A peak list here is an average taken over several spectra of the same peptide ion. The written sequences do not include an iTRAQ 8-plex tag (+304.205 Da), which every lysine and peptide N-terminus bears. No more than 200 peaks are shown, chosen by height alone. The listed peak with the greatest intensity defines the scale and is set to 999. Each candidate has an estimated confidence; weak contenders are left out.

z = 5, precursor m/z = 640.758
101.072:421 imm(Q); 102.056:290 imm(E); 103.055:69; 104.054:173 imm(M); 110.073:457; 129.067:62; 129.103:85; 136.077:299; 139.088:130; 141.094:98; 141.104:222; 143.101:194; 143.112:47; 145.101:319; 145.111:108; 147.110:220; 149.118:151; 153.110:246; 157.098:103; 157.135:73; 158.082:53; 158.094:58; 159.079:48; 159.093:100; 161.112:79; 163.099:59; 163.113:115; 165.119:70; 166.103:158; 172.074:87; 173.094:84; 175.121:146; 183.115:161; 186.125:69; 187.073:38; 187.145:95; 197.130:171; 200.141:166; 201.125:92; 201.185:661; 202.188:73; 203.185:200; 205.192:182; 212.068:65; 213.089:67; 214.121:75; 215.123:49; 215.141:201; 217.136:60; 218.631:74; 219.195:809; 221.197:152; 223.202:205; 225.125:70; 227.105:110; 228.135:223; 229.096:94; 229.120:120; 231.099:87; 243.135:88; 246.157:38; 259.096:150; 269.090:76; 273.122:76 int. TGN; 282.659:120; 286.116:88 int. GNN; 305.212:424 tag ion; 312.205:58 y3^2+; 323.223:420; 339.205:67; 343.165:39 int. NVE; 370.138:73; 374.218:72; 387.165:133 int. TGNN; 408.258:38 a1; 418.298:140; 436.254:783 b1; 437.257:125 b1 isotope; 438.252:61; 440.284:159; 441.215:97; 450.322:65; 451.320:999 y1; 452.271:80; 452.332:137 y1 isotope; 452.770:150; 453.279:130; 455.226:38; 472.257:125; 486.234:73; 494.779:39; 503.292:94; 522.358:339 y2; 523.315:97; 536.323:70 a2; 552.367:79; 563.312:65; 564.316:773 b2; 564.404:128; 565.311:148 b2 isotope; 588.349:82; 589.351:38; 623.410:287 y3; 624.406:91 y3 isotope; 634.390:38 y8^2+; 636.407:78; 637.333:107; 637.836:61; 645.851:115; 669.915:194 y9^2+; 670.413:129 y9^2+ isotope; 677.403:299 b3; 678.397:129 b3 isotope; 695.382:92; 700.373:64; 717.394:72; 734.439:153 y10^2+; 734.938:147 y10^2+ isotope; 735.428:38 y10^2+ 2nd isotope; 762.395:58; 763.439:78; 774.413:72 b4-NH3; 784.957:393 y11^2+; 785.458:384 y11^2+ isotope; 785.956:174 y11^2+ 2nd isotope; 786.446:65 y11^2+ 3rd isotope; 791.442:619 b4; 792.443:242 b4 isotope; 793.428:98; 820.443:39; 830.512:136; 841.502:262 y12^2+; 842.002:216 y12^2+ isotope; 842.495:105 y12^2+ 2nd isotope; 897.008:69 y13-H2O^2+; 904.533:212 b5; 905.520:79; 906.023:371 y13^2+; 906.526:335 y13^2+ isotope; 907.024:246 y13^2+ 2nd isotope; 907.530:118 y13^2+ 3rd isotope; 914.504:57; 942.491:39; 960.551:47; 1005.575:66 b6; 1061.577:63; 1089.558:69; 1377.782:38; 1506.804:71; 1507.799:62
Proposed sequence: MQLNITGNNVEITEALREFVTAK, confident
PTMs: only the fixed ones
Matched intensity: 45%
Taxon: Escherichia coli
Stretches of unproven order: G7-V10, L16-V20

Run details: Species of origin: Escherichia coli. The spectra were recorded with HCD fragmentation.